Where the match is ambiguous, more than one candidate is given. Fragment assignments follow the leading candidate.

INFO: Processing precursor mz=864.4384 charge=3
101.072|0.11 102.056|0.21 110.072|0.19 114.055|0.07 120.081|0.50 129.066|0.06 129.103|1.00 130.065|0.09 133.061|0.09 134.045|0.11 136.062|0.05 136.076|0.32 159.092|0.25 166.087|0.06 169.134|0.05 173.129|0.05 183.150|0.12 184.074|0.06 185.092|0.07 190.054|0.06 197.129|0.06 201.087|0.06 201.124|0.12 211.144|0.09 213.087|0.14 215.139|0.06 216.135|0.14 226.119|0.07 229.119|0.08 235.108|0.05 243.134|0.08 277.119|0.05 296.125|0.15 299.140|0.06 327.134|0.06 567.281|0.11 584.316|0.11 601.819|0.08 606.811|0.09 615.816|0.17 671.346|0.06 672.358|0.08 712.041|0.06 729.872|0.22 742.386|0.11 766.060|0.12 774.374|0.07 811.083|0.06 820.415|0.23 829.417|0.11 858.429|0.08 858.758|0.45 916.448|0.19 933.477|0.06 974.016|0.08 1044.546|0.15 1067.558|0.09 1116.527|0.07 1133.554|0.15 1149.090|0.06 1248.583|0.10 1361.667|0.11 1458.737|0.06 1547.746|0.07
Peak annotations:
  133.06 y1
  296.13 y2
  1133.55 y8
  567.28 y8^2
  1248.58 y9
  1361.67 y10
  1547.75 y11
  774.37 y11^2
  114.06 b1
  584.32 b6
  671.35 b7
  742.39 b8
  829.42 b9
  916.45 b10
  1044.55 b11
  615.82 b12^2
  672.36 b13^2
  1458.74 b14
  729.87 b14^2
  974.02 b18^2
  1116.53 y8-NH3
  606.81 b12-H2O^2
  858.43 prec-H2O^3
  858.76 prec-NH3^3
  201.12 int(LD-CO)
  216.14 int(SK)
  229.12 int(LD)
  299.14 int(YY-CO)
  327.13 int(YY)
  120.08 F immonium
  136.08 Y immonium
  159.09 W immonium
First choice: (ac)-AGRSAVSASSKWLDGFRKWYYN
P(correct): 0.99
Other contenders: none close
Chemical formula: C119H171N33O33 | Calculated mass: 2590.2717 Da | Precursor mass error: +8.4 ppm | Bonds covered: 13 of 21 | Protein match: Cytochrome b-c1 complex subunit 7 (Uqcrb, Q9D855)

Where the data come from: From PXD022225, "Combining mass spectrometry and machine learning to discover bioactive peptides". Sample: Mus musculus. Experimental condition: material: brain; strain: C57BL/KS; genotype: Lepr db/+; health: lean control; time: age 15 weeks. Peptides analyzed as is, no protease digest. Ions fragmented via HCD.